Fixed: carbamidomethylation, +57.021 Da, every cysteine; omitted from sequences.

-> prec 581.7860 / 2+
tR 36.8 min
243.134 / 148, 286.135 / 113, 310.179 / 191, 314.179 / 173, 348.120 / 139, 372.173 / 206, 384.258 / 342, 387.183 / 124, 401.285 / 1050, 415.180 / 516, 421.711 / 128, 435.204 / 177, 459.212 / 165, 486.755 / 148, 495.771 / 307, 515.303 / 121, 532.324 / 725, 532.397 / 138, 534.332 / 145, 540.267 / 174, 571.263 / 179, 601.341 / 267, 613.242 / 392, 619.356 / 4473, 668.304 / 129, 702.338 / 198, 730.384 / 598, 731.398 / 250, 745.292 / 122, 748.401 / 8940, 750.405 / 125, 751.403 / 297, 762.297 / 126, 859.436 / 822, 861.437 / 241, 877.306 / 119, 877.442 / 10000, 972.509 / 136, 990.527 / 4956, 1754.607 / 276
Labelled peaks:
  877.442 y(7)
  748.401 y(6)
  990.527 y(8)
  619.356 y(5)
  401.285 y(3)
  859.436 y(7)-H2O
  532.324 y(4)
  730.384 y(6)-H2O
  415.180 b(3)
  613.242 b(5)-H2O
  384.258 y(3)-NH3
  495.771 y(8)++
  601.341 y(5)-H2O
  372.173 LEE internal
  310.179 y(5)++
  486.755 y(8)-H2O++
  243.134 LE internal
  348.120 ESM internal
  972.509 y(8)-H2O
  762.297 b(6)
  387.183 a(3)
  515.303 y(4)-NH3
  286.135 b(2)
Possible identities: {"[+43.0058]-ELEESMLLR": "90%"}
Modified residues: carbamylation on the N-terminus; Molecular formula: C48H83N13O18S; Mass error: -10.8 ppm; Backbone bonds with an ion: 6 of 8; Protein's organism: Periconia digitata; Precursor neutral mass: 1161.557 Da; Order not fixed by the main ion series: L7-R9

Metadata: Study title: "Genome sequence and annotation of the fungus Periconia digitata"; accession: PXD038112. Organism(s): Periconia digitata. Sample conditions: strain: Y3 (CNCM I-4278); material: mycelium. Digestion of the proteins employed trypsin. Data acquired on timsTOF Pro.